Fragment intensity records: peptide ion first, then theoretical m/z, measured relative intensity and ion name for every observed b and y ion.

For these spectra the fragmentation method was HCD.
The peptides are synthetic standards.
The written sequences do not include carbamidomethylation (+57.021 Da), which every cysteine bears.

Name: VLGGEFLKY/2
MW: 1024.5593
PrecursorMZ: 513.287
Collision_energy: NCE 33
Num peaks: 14
182.081 71 y1
213.160 301 b2
270.181 24 b3
310.176 456 y2
423.260 123 y3
456.245 11 b5
463.753 25 y8²⁺
570.329 80 y4
603.314 20 b6
699.371 21 y5
716.398 5 b7
756.393 67 y6
813.414 999 y7
926.498 323 y8

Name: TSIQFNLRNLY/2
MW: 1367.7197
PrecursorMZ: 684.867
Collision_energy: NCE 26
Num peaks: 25
182.081 132 y1
189.087 229 b2
295.165 146 y2
302.171 117 b3
409.208 47 y3
430.230 254 b4
480.767 45 b8²⁺
534.285 201 y8²⁺
537.788 431 b9²⁺
565.309 333 y4
577.298 117 b5
590.827 352 y9²⁺
594.330 546 b10²⁺
634.343 36 y10²⁺
678.393 224 y5
691.341 38 b6
792.436 532 y6
804.425 63 b7
939.505 999 y7
960.526 143 b8
1067.563 762 y8
1074.569 217 b9
1180.647 137 y9
1187.653 72 b10
1267.679 23 y10

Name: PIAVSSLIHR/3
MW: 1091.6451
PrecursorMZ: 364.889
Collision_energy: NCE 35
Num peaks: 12
156.593 107 y2²⁺
175.119 999 y1
211.144 391 b2
213.135 48 y3²⁺
282.181 355 b3
312.178 800 y2
381.250 54 b4
425.262 660 y3
468.282 50 b5
538.346 131 y4
625.378 154 y5
712.410 506 y6

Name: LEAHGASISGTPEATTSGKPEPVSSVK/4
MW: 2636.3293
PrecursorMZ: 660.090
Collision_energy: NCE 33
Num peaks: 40
147.113 191 y1
226.119 91 b4²⁺
243.134 84 b2
246.181 59 y2
308.687 28 y6²⁺
333.213 53 y3
372.208 29 y11³⁺
420.245 96 y4
421.735 158 y8²⁺
451.230 102 b4
462.233 61 b10²⁺
508.251 72 b5
512.757 95 b11²⁺
514.293 107 y10²⁺
538.618 647 y16³⁺
557.809 48 y11²⁺
572.300 59 y17³⁺
579.289 196 b6
599.299 45 b19³⁺
608.333 103 y12²⁺
616.366 280 y6
620.318 33 y19³⁺
658.856 150 y13²⁺
661.323 105 b14²⁺
666.321 308 b7
694.375 405 y14²⁺
745.409 49 y7
758.896 254 y15²⁺
779.405 181 b8
807.423 999 y16²⁺
842.462 629 y8
866.437 112 b9
886.457 83 y18²⁺
923.458 164 b10
929.973 61 y19²⁺
1024.506 134 b11
1027.578 70 y10
1114.610 63 y11
1215.658 54 y12
1316.706 45 y13

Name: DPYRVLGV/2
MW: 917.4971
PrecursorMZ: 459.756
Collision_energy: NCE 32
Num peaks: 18
118.086 330 y1
175.108 620 y2
213.087 114 b2
266.629 143 b4²⁺
288.192 49 y3
316.164 48 b5²⁺
372.706 29 b6²⁺
376.150 16 b3
387.260 8 y4
401.216 38 b7²⁺
402.242 369 y7²⁺
532.251 424 b4
543.361 348 y5
631.320 391 b5
706.425 999 y6
744.404 219 b6
801.425 198 b7
803.477 106 y7

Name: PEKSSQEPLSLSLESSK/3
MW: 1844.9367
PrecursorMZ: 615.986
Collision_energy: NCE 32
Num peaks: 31
147.113 109 y1
227.103 265 b2
234.145 96 y2
321.177 348 y3
329.164 55 b6²⁺
355.198 124 b3
382.213 17 y7²⁺
393.685 209 b7²⁺
425.729 21 y8²⁺
442.211 827 b8²⁺
450.219 215 y4
498.753 165 b9²⁺
529.262 29 b5
530.798 419 y10²⁺
542.269 114 b10²⁺
563.304 206 y5
598.812 19 b11²⁺
642.328 32 b12²⁺
650.336 672 y6
657.320 161 b6
763.420 327 y7
786.363 382 b7
810.428 58 y15²⁺
850.452 999 y8
874.949 26 y16²⁺
883.416 15 b8
963.536 214 y9
996.500 35 b9
1060.589 361 y10
1083.532 18 b10
1189.631 19 y11

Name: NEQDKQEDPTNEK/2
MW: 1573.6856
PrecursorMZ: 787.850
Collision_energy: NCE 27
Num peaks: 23
147.113 86 y1
244.093 136 b2
276.155 49 y2
372.151 48 b3
390.198 82 y3
487.178 91 b4
588.299 999 y5
615.273 34 b5
666.307 159 y11²⁺
703.326 145 y6
714.797 69 b12²⁺
730.829 98 y12²⁺
743.332 37 b6
832.368 111 y7
872.374 57 b7
960.427 124 y8
987.401 703 b8
1088.522 86 y9
1185.502 49 b10
1203.549 115 y10
1299.545 34 b11
1331.607 63 y11
1428.587 52 b12

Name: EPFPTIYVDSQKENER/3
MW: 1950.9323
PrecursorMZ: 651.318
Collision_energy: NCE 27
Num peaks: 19
175.119 21 y1
227.103 17 b2
402.204 11 y6²⁺
418.204 14 y3
445.720 78 y7²⁺
503.233 61 y8²⁺
547.247 39 y4
552.768 108 y9²⁺
634.299 708 y10²⁺
675.342 48 y5
690.841 392 y11²⁺
741.365 399 y12²⁺
789.892 999 y13²⁺
803.401 20 y6
863.426 317 y14²⁺
890.433 49 y7
1005.460 80 y8
1104.528 57 y9
1267.591 58 y10

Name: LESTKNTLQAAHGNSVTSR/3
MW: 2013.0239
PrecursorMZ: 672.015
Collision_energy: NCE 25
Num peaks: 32
243.134 452 b2
330.166 78 b3
363.199 26 y3
429.215 577 y8²⁺
431.214 31 b4
464.733 159 y9²⁺
500.252 196 y10²⁺
508.275 81 b9²⁺
543.793 145 b10²⁺
549.299 39 y5
559.309 76 b5
564.281 137 y11²⁺
579.312 37 b11²⁺
620.823 86 y12²⁺
647.841 515 b12²⁺
663.342 189 y6
676.352 185 b13²⁺
720.363 713 y7
728.369 835 y14²⁺
733.373 41 b14²⁺
774.399 27 b7
792.416 303 y15²⁺
826.424 32 b16²⁺
842.940 239 y16²⁺
857.422 450 y8
886.456 999 y17²⁺
928.460 124 y9
950.977 80 y18²⁺
999.497 126 y10
1015.542 40 b9
1127.555 29 y11
1157.616 225 b11

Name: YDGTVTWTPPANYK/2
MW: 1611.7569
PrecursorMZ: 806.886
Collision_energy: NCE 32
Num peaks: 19
147.113 23 y1
279.098 124 b2
310.176 29 y2
336.119 58 b3
424.219 57 y3
437.167 61 b4
495.256 17 y4
536.235 10 b5
592.309 128 y5
637.283 15 b6
689.362 999 y6
790.409 261 y7
823.362 5 b7
976.489 87 y8
1077.536 165 y9
1176.605 41 y10
1277.652 6 y11
1334.674 8 y12
1449.701 7 y13

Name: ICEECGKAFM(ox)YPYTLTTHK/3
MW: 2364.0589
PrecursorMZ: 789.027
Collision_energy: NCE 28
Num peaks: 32
147.113 93 y1
274.122 799 b2
284.172 124 y2
385.219 120 y3
403.165 182 b3
480.761 452 y8²⁺
486.267 123 y4
532.207 104 b4
548.234 41 b9²⁺
562.293 83 y9²⁺
599.351 98 y5
621.751 171 b10²⁺
700.399 261 y6
703.283 73 b11²⁺
709.345 39 y11²⁺
749.259 39 b6
837.421 142 y14²⁺
863.462 205 y7
877.354 31 b7
917.437 233 y15²⁺
948.391 58 b8
960.515 936 y8
981.958 301 y16²⁺
1046.479 999 y17²⁺
1095.460 101 b9
1123.578 225 y9
1126.495 413 y18²⁺
1242.495 59 b10
1270.614 53 y10
1405.558 89 b11
1417.682 52 y11
1488.719 67 y12